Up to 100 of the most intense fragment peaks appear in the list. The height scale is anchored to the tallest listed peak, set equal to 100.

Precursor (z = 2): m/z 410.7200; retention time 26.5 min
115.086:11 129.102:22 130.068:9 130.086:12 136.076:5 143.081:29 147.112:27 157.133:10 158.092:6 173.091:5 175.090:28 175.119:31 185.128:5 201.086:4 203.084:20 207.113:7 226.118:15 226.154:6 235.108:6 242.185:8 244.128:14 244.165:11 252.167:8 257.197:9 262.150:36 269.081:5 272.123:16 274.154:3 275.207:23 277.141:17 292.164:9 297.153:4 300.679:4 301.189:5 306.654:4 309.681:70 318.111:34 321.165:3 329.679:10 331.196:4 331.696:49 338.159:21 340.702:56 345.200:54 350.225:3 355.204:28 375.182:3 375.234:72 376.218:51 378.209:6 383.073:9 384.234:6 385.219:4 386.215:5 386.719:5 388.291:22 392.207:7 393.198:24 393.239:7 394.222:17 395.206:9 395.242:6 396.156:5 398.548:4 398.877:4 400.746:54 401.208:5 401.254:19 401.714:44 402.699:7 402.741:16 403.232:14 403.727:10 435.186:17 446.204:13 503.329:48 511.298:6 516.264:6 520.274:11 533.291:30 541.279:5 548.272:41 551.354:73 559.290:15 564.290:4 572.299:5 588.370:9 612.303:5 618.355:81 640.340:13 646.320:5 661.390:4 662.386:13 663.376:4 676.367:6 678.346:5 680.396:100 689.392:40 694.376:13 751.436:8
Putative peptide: MADKISR 0.99
Modifications: none
Explained intensity: 34%
Measured neutral mass: 819.425 Da
Order not shown by the fragments: none
Ion assignments: 158.09 [y(1)-NH3+], 175.09 [a(2)+], 175.12 [y(1)+], 203.08 [b(2)+], 252.17 [y(4)++], 262.15 [y(2)+], 300.68 [y(5)-H2O++], 309.68 [y(5)++], 318.11 [b(3)+], 345.20 [y(6)++], 375.23 [y(3)+], 401.71 [precursor-H2O++], 446.20 [b(4)+], 503.33 [y(4)+], 541.28 [b(5)-H2O+], 559.29 [b(5)+], 618.36 [y(5)+], 646.32 [b(6)+], 689.39 [y(6)+]

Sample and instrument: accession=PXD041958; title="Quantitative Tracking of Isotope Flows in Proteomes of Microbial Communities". Experimental condition: organism: acid mine drainage microbial community; material: biofilm; time: time point 0; setting: laboratory bioreactor, 40 °C, aerobic. Protease: trypsin. Mass spectrometer: LTQ Orbitrap Velos. Fragmentation method: CID.